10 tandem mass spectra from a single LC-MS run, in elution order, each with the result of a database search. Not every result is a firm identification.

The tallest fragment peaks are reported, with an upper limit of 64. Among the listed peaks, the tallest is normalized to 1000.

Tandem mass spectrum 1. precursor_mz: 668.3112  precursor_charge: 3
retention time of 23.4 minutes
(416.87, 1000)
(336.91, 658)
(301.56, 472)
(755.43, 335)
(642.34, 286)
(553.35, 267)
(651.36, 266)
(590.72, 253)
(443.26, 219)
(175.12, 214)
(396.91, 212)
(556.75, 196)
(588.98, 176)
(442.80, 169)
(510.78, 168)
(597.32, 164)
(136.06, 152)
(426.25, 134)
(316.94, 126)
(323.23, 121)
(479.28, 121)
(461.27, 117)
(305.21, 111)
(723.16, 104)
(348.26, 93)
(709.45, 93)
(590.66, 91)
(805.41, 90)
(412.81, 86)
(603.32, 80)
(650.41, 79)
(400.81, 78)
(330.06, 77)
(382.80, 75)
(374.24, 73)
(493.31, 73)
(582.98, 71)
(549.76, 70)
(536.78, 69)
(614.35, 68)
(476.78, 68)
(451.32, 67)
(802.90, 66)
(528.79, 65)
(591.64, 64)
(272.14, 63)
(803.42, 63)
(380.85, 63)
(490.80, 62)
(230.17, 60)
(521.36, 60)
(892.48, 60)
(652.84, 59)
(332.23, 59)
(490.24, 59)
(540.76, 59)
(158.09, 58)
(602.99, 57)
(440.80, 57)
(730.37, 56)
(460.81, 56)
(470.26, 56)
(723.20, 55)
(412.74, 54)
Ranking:
1) (+304.21)-SSYLHQTS(+79.97)PQPAM(+15.99)R (leaning, 75%)
2) (+304.21)-SSYLHQT(+79.97)SPQPAM(+15.99)R (doubtful, 10%)
The peaks do not settle the modification site.
What each peak is for the first candidate: y1 175.12, y4 490.24, b2 479.28, b3 642.34, b4 755.43, b5 892.48, b6^2+ 510.78, y1-17 158.09, y4-64 426.25, y6-64 651.36, b2-18 461.27, a3 614.35, intact tag 305.21

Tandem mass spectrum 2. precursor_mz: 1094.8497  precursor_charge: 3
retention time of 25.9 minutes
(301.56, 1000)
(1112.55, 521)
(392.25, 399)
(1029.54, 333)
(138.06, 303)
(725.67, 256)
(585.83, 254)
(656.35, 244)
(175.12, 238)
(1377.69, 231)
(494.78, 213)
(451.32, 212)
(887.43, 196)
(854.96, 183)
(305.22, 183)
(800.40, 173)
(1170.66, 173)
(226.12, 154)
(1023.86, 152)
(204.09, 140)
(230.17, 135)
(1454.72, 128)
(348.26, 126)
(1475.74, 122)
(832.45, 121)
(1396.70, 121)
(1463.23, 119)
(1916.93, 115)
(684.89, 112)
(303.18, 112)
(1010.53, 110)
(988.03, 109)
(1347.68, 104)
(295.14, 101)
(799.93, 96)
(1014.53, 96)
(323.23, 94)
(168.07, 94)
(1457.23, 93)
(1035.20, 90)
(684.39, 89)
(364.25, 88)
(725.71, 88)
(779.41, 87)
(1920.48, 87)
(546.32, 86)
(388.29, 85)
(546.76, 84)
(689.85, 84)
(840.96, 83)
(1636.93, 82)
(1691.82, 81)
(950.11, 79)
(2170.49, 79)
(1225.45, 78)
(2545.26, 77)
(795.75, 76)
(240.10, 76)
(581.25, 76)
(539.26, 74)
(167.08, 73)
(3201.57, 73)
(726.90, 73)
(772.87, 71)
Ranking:
1) (+304.21)-SPSQQRLS(+79.97)PQGQQPVS(+79.97)PQSGSPQQQR picked at isotope +1 (tentative, 50%)
2) (+304.21)-SPSQQRLS(+79.97)PQGQ(+0.98)QPVS(+79.97)PQSGSPQQQR (doubtful, 25%)
3) (+304.21)-SPSQQRLS(+79.97)PQGQQ(+0.98)PVS(+79.97)PQSGSPQQQR (doubtful, 15%)
Either deamidation, or the instrument picked a heavier isotope.
What each peak is for the first candidate: y1 175.12, y2 303.18, y5 656.35, y7 800.40, y8 887.43, y10 1112.55, b1 392.25, b5 832.45, b6^2+ 494.78, y13-98 1377.69, b8-98 1170.66, b8-98^2+ 585.83, b9-18 1347.68, b10-18 1475.74, b11-98^2+ 726.90, b13-98^2+ 854.96, a1 364.25, int(PQGQQ) 539.26, intact tag 305.22

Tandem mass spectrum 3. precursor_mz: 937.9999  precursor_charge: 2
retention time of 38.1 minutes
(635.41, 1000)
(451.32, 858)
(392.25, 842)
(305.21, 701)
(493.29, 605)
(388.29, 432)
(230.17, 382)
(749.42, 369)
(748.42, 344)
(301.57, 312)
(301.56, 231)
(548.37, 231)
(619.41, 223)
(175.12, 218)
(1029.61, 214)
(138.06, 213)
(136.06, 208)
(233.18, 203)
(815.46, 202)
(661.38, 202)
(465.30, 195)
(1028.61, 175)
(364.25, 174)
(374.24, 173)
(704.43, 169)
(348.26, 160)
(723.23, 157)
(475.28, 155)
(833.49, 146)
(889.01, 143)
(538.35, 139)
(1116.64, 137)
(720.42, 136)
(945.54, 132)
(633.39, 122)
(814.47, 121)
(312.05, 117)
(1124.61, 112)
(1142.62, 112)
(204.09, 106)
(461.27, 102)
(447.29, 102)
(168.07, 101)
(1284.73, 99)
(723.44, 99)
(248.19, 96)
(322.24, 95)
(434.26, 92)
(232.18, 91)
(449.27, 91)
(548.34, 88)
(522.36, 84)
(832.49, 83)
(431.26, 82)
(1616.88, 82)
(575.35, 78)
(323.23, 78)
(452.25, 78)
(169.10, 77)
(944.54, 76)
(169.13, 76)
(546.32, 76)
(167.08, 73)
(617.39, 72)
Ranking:
1) (+304.21)-STPASPVQS(+79.97)PSK(+304.21) picked at isotope +1 (confident, 99%)
What each peak is: y1 451.32, y2 538.35, y3 635.41, b1 392.25, b2 493.29, b4 661.38, b5 748.42, b7 944.54, y3-18 617.39, y4-98 704.43, y5-98 832.49, y7-98 1028.61, b2-18 475.28, a1 364.25, a2 465.30, a4 633.39, a5 720.42, int(PASPV) 452.25, intact tag 305.21, b5 iso1 749.42, y5-98 iso1 833.49, b7 iso1 945.54, y7-98 iso1 1029.61

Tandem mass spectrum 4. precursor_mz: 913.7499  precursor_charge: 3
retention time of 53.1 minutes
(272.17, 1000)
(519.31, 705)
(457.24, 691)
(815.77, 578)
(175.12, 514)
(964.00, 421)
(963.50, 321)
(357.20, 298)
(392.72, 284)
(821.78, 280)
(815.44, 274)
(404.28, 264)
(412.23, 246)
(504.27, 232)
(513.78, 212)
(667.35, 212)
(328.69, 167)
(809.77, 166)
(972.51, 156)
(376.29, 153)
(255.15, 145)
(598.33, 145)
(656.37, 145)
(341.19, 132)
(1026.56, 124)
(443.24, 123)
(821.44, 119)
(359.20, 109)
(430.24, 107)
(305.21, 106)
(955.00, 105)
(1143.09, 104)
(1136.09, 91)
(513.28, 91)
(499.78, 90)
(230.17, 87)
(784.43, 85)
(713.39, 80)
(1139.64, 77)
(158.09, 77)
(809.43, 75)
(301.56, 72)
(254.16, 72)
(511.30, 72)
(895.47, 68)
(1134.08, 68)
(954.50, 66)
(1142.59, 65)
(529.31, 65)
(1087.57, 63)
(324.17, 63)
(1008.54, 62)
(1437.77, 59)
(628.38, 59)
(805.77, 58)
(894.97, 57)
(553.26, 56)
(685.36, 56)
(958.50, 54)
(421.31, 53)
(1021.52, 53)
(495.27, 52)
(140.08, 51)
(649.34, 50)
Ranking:
1) (+304.21)-VFDDDSDDIEEEEEADEK(+304.21) picked at isotope +2 (tentative, 45%)
2) (+304.21)-YRTTSSANNPNLMYQDEC(+57.02)DR (doubtful, 5%)
Another sequence also explains some of the peaks.
What each peak is for the first candidate: y5 895.47, b1 404.28, a1 376.29, intact tag 305.21

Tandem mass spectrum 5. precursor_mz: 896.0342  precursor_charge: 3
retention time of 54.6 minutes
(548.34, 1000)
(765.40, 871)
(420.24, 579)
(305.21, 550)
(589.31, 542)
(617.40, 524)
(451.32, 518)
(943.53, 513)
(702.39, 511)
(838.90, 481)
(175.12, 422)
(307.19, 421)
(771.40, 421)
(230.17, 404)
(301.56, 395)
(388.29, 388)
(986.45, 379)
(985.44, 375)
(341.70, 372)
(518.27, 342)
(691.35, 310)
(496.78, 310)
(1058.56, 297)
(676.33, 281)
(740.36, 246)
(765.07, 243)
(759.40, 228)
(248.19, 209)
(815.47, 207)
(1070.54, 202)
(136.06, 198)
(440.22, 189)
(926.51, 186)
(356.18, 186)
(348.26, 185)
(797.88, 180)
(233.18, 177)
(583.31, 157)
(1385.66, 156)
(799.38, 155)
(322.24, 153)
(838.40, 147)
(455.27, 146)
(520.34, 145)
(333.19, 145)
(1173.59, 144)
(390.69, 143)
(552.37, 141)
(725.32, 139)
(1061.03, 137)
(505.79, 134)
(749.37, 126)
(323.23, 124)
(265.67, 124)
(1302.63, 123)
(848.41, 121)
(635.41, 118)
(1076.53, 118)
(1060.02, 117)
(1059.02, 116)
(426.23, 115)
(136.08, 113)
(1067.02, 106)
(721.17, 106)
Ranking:
1) (+304.21)-S(+79.97)RT(+79.97)S(+79.97)VQT(+79.97)EDDQLIAGQSAR (fairly confident, 95%)
What each peak is: y1 175.12, y3 333.19, y5 518.27, y6 589.31, y7 702.39, y8 815.47, y9 943.53, y10 1058.56, y11 1173.59, y12 1302.63, y9-17 926.51, y13-98 1385.66, b2-98^2+ 265.67, b3-98^2+ 356.18, intact tag 305.21

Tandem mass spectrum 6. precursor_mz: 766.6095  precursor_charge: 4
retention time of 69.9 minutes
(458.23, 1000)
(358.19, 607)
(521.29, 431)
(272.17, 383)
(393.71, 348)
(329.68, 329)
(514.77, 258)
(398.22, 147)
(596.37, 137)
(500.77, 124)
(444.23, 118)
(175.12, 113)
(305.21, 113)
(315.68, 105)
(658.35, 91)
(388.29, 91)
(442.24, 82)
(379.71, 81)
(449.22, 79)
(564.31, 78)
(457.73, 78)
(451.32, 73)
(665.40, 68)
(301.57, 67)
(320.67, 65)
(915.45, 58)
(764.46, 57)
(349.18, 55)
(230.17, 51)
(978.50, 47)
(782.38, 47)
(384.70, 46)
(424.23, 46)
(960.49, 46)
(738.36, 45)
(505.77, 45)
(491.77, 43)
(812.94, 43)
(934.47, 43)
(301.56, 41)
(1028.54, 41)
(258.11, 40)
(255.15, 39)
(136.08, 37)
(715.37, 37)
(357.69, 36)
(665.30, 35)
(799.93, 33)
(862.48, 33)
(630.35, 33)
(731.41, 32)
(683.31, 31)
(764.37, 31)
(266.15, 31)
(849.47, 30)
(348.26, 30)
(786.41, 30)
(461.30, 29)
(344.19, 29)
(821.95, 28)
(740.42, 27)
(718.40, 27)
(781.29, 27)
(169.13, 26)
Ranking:
1) (+304.21)-TDHGAEIVYK(+304.21)S(+79.97)PVVS(+79.97)GDTS(+79.97)PR (leaning, 70%)
2) (+304.21)-TDHGAEIVY(+79.97)K(+304.21)SPVVS(+79.97)GDTS(+79.97)PR (doubtful, 15%)
3) (+304.21)-TDHGAEIVY(+79.97)K(+304.21)S(+79.97)PVVSGDTS(+79.97)PR (doubtful, 5%)
The peaks do not settle the modification site.
What each peak is for the first candidate: y1 175.12, y2 272.17, b2 521.29, b3 658.35, b3^2+ 329.68, b4 715.37, b4^2+ 358.19, b5 786.41, b5^2+ 393.71, b6 915.45, b6^2+ 458.23, b7 1028.54, b7^2+ 514.77, b8^2+ 564.31, y2-17 255.15, y4-98 442.24, y7-98 781.29, b3-18^2+ 320.67, b4-18^2+ 349.18, b5-18^2+ 384.70, b6-18^2+ 449.22, b7-18^2+ 505.77, a3 630.35, int(GAE) 258.11, int(YK(+304.21)) 596.37, imm. Y 136.08, intact tag 305.21

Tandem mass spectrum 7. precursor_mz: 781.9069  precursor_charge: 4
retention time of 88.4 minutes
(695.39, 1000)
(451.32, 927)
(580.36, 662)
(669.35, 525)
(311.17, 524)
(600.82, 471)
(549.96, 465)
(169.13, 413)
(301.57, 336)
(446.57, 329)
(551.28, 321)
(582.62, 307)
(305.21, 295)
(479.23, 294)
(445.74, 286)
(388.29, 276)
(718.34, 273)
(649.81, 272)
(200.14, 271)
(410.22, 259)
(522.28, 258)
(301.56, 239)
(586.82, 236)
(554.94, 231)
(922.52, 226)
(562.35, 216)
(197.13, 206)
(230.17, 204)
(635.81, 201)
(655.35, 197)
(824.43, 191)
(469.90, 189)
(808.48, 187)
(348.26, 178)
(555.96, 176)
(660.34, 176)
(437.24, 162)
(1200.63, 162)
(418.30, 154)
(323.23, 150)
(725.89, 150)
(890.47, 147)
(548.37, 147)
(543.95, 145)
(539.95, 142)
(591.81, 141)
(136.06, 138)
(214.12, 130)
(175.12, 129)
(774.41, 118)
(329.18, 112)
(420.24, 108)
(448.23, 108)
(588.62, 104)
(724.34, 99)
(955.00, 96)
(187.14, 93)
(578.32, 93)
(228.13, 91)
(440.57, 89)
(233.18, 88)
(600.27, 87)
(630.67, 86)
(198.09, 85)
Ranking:
1) (+304.21)-DRSSS(+79.97)APNVHINTIEPVNIDEK(+304.21) picked at isotope +1 (tentative, 55%)
2) (+304.21)-DRSS(+79.97)SAPNVHINTIEPVNIDEK(+304.21) picked at isotope +1 (doubtful, 20%)
3) (+304.21)-DRS(+79.97)SSAPNVHINTIEPVNIDEK(+304.21) picked at isotope +1 (doubtful, 20%)
The peaks do not settle the modification site.
What each peak is for the first candidate: y1 451.32, y2 580.36, y3 695.39, y4 808.48, y5 922.52, b1 420.24, b8^2+ 600.27, b9^2+ 649.81, b10^2+ 718.34, b10^3+ 479.23, b12^3+ 554.94, b13^3+ 588.62, y2-18 562.35, b5-98^2+ 410.22, b6-98 890.47, b6-98^2+ 445.74, b8-98^2+ 551.28, b9-98 1200.63, b9-98^2+ 600.82, b10-98^2+ 669.35, b11-98^2+ 725.89, int(PV-28) 169.13, int(PV) 197.13, int(IN-28) 200.14, int(NV) 214.12, int(IN) 228.13, int(PNV) 311.17, int(INT) 329.18, int(PNVH) 448.23, intact tag 305.21

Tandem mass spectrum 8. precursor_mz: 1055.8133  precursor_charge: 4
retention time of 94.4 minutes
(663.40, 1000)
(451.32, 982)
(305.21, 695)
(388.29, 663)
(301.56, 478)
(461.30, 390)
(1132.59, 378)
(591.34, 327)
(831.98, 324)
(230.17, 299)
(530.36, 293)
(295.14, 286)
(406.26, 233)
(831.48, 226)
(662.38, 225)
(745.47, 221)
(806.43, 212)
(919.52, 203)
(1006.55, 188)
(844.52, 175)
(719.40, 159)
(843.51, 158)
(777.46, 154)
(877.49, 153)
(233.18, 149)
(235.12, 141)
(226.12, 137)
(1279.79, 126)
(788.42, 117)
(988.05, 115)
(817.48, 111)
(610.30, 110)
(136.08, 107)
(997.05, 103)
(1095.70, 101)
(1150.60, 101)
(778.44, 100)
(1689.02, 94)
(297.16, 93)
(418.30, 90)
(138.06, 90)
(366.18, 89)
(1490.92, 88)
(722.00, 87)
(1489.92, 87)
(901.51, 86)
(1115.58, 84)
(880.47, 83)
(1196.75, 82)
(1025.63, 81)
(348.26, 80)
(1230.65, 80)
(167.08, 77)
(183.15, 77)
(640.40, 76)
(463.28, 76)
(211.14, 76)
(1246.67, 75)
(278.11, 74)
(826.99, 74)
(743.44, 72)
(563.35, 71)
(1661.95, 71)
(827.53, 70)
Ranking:
1) (+304.21)-TGQAGSLSGS(+79.97)PK(+304.21)PFSPQAPT(+79.97)PIM(+15.99)TK(+304.21)PDK(+304.21) picked at isotope +2 (leaning, 70%)
2) (+304.21)-TGQAGSLSGS(+79.97)PK(+304.21)PFS(+79.97)PQAPTPIM(+15.99)TK(+304.21)PDK(+304.21) picked at isotope +2 (doubtful, 20%)
The peaks do not settle the modification site.
What each peak is for the first candidate: y1 451.32, y3 663.40, y4 1095.70, y5 1196.75, y8^2+ 777.46, b1 406.26, b2 463.28, b3 591.34, b4 662.38, b5 719.40, b6 806.43, b7 919.52, b8 1006.55, b12^2+ 880.47, y6-64 1279.79, y8-64 1489.92, y8-64^2+ 745.47, b6-18 788.42, b7-18 901.51, b10-98 1132.59, b12-98 1661.95, b12-98^2+ 831.48, b15-98^2+ 997.05, a3 563.35, a6 778.44, int(PI-28) 183.15, int(PI) 211.14, int(PQ) 226.12, int(PQA) 297.16, int(PK(+304.21)) 530.36, intact tag 305.21, b12-98^2+ iso1 831.98, y8-64 iso1 1490.92

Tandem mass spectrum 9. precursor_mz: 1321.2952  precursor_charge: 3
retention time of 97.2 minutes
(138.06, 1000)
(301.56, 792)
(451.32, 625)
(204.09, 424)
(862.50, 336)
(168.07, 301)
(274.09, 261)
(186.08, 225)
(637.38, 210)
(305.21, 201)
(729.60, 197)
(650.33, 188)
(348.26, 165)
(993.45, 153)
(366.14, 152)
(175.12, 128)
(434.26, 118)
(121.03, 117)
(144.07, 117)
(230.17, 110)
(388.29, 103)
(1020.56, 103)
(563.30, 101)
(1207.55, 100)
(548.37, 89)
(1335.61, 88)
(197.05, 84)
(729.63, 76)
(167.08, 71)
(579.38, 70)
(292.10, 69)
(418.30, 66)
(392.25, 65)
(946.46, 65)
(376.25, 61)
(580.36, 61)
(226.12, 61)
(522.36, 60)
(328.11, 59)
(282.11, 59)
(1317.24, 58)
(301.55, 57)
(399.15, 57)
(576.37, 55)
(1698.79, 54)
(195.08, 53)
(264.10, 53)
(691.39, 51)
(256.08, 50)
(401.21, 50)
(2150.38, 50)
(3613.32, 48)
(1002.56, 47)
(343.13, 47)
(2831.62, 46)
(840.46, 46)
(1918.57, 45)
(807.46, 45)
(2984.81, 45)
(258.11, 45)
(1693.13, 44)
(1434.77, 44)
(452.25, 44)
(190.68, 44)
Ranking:
1) (+304.21)-EESPMDVDQPS(+79.97)PSAQDTQSIVISDGTPQGEK(+304.21) picked at isotope +1 (tentative, 60%)
2) (+304.21)-EESPMDVDQPSPS(+79.97)AQDTQSIVISDGTPQGEK(+304.21) picked at isotope +1 (doubtful, 10%)
3) (+304.21)-EESPMDVDQPSPSAQDTQS(+79.97)IVISDGTPQGEK(+304.21) picked at isotope +1 (doubtful, 10%)
4) (+304.21)-EESPMDVDQPSPSAQDT(+79.97)QSIVISDGTPQGEK(+304.21) picked at isotope +1 (doubtful, 5%)
The peaks do not settle the modification site.
What each peak is for the first candidate: y1 451.32, y2 580.36, y3 637.38, y5 862.50, y7 1020.56, y11 1434.77, b1 434.26, b2 563.30, b3 650.33, b6 993.45, b8 1207.55, b9 1335.61, y7-18 1002.56, intact tag 305.21

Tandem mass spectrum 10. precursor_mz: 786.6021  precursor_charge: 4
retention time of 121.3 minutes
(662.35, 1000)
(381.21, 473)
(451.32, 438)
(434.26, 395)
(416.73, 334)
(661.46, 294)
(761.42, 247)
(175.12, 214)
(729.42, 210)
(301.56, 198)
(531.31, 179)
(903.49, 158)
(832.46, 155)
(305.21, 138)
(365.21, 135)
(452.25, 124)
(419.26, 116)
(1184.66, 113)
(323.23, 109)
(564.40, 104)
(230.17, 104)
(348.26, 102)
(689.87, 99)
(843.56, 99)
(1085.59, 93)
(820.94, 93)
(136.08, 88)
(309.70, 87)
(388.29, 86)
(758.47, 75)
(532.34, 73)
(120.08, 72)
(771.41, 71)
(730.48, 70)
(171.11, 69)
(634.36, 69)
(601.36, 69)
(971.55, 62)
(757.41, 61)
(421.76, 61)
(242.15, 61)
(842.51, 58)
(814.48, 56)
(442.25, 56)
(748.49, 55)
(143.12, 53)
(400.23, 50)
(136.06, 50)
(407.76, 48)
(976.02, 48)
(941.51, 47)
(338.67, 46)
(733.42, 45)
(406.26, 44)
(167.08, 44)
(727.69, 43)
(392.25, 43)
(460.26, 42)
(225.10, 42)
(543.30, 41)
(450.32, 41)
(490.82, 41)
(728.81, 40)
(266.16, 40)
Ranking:
1) (+304.21)-EPMVAAVAALTDARDSDS(+79.97)S(+79.97)DTDERR picked at isotope +1 (doubtful, 20%)
2) (+304.21)-EPMVAAVAALTDARDS(+79.97)DS(+79.97)SDTDERR picked at isotope +1 (doubtful, 15%)
3) (+304.21)-EPMVAAVAALTDARDS(+79.97)DSS(+79.97)DTDERR picked at isotope +1 (doubtful, 15%)
4) (+304.21)-EPMVAAVAALT(+79.97)DARDS(+79.97)DSSDTDERR picked at isotope +1 (doubtful, 15%)
The peaks do not settle the modification site.
What each peak is for the first candidate: y1 175.12, y3 460.26, y5^2+ 338.67, b1 434.26, b2 531.31, b3 662.35, b4 761.42, b5 832.46, b6 903.49, y3-18 442.25, a1 406.26, a3 634.36, a4 733.42, int(VAA) 242.15, intact tag 305.21

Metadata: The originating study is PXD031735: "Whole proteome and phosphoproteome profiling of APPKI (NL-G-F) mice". Sample organism: Mus musculus. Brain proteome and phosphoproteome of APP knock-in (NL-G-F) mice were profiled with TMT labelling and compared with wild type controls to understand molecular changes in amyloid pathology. Experimental condition: material: brain. Digestion was done with trypsin. For these measurements the instrument was Q Exactive HF and fragmentation was done by HCD.